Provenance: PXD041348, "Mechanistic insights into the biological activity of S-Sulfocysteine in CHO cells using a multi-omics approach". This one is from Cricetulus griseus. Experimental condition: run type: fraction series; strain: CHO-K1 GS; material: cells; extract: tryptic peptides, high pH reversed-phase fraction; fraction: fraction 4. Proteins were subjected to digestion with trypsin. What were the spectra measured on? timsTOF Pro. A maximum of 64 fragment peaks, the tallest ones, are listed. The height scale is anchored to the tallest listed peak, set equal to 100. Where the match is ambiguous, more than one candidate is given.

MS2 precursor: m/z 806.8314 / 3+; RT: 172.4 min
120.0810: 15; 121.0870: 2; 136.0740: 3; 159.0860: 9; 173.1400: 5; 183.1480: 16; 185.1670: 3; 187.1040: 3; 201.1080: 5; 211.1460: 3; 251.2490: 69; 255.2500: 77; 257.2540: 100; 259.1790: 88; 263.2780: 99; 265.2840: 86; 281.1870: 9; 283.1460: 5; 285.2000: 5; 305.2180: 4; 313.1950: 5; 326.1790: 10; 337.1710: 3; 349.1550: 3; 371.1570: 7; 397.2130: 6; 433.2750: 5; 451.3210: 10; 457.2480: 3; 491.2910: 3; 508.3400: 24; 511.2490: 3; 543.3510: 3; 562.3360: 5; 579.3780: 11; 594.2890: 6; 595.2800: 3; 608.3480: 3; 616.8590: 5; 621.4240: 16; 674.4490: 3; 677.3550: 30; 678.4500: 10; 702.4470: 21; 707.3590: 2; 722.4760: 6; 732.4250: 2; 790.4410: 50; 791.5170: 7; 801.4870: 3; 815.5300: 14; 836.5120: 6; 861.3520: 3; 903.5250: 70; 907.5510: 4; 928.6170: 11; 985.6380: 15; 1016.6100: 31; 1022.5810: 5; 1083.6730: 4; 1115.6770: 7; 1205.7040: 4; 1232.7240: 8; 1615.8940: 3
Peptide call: [TMTpro]-QIGVLLGVLDSDIIVQK[TMTpro] 0.90
Mods: a TMTpro tag on the N-terminus and a TMTpro tag on K17 | Precursor mass error: -1.3 ppm | Intensity explained: 10% | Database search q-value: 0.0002 | Stretches of unproven order: I2-V4, V8-I14
Labelled peaks:
| m/z | ion |
|---|---|
| 433.2750 | b1 |
| 451.3210 | y1 |
| 579.3780 | y2 |
| 674.4490 | a4 |
| 678.4500 | y3 |
| 702.4470 | b4 |
| 815.5300 | b5 |
| 928.6170 | b6 |
| 985.6380 | b7 |